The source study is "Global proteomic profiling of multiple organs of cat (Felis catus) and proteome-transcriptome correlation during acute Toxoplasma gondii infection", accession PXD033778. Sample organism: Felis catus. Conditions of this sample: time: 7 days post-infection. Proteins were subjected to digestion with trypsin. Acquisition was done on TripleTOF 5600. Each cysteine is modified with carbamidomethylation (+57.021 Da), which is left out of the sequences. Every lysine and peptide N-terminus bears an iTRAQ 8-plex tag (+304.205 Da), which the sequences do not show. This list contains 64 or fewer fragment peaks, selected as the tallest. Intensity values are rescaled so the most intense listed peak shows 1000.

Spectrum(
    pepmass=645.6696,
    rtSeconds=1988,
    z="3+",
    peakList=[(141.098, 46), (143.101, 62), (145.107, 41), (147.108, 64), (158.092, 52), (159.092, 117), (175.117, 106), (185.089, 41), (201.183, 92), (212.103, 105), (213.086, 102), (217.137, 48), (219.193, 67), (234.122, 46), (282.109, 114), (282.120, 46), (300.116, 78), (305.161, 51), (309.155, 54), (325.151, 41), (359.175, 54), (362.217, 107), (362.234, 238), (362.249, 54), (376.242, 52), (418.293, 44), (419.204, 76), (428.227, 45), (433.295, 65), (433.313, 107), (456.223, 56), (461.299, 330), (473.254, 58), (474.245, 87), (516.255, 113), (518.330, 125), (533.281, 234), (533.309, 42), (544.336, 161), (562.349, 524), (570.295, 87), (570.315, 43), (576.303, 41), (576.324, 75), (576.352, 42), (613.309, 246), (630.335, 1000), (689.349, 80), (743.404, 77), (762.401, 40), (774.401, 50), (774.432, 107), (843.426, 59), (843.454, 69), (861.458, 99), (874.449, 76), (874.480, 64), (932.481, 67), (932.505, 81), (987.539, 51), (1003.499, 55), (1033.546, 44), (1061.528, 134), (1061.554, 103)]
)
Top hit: GVTPDSAEMLPPNFR, 99%
Mods: only the fixed ones | Formula: C78[13C]7H135N22[15N]O26S | Calculated mass: 1933.9875 Da | Error: -0.2 ppm | Intensity explained: 65% | Cleavages seen: 10 of 14 | Protein: PTPRF interacting protein alpha 3 (PPFIA3, A0ABI7YA56) | Taxon: Felis catus | Order taken from the database: P4-D5, M9-L10, P12-F14
Matched peaks: y1-NH3 at 158.092, y1 at 175.117, int. PN at 212.103, int. PD at 213.086, int. PDS-H2O at 282.109, int. PDS at 300.116, y2-NH3 at 305.161, int. PPN at 309.155, b1 at 362.234, y3-NH3 at 419.204, a2 at 433.313, int. PPNF at 456.223, b2 at 461.299, y4-NH3 at 516.255, y4 at 533.281, b3-H2O at 544.336, b3 at 562.349, y5-NH3 at 613.309, y5 at 630.335, b5 at 774.432, b6-H2O at 843.454, b6 at 861.458, y7 at 874.449, b7 at 932.505, y8 at 1003.499, a8 at 1033.546, b8 at 1061.554